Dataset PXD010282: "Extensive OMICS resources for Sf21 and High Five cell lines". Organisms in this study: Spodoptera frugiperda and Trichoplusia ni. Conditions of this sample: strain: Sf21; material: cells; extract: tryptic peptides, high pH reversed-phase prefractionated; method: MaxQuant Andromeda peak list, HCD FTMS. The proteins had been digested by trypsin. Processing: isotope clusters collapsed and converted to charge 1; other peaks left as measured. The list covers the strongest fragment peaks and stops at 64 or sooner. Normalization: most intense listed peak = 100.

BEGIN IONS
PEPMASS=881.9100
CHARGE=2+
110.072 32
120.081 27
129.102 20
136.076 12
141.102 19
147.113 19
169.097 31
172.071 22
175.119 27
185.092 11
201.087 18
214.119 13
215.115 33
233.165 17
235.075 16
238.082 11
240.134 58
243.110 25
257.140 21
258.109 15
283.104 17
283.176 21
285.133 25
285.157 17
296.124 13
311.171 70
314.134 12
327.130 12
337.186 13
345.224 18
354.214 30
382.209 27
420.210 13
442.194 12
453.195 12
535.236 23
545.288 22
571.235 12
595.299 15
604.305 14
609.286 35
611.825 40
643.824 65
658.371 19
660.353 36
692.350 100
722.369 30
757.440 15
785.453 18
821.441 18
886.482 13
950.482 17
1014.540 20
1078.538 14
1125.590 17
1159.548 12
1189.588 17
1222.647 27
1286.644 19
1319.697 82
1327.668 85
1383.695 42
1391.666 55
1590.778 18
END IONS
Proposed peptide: GGGAEPSEQEVLGVMM(ox)R [55%] / GGGAEPSEQEVLGVM(ox)MR [45%]
Same sequence; the site is what is uncertain.
Precursor neutral mass: 1761.805 Da
Peaks accounted for (top candidate): 172.071: b3+, 175.119: y1+, 215.115: a4+, 243.110: b4+, 453.195: y3+, 535.236: y4-NH3+, 545.288: y5-CH4SO+, 609.286: y5+, 658.371: y6-CH4SO+, 722.369: y6+, 757.440: y7-CH4SO+, 821.441: y7+, 886.482: y8-CH4SO+, 950.482: y8+, 1014.540: y9-CH4SO+, 1078.538: y9+, 1327.668: y12-CH4SO+, 1391.666: y12+